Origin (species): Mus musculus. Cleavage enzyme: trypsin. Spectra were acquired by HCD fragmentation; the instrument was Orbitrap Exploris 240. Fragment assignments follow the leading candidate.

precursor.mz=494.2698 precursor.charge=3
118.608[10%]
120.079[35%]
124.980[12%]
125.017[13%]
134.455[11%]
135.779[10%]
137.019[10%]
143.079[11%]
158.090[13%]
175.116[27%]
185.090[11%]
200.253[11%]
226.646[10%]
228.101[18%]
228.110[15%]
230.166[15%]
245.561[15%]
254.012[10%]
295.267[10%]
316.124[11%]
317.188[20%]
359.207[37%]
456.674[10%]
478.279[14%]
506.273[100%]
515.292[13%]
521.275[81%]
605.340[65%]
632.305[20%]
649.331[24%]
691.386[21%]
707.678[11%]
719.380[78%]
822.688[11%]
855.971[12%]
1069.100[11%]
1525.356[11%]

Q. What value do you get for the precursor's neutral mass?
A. It comes to 1479.788 Da, via (m/z − 1.00728) × 3.

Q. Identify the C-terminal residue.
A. The residue is arginine (R).

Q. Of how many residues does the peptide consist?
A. 11 residues in total.

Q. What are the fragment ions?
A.
ion	m/z
imm F	120.079
int. AA	143.079
y1-17	158.090
y1	175.116
cleaved tag	230.166
y3	317.188
b1	359.207
a2	478.279
b2	506.273
y5	521.275
b3	605.340
y6-17	632.305
y6	649.331
a4	691.386
b4	719.380

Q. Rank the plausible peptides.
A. (tmt)-EFVNLQGFAAR [0.99]

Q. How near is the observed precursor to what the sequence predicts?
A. Calculated m/z: 494.2752; error: -10.9 ppm.

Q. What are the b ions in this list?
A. b1, b2, b3 and b4.

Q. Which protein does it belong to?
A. F-box/LRR-repeat protein 16 (Fbxl16, A2RT62), residues 156 to 166.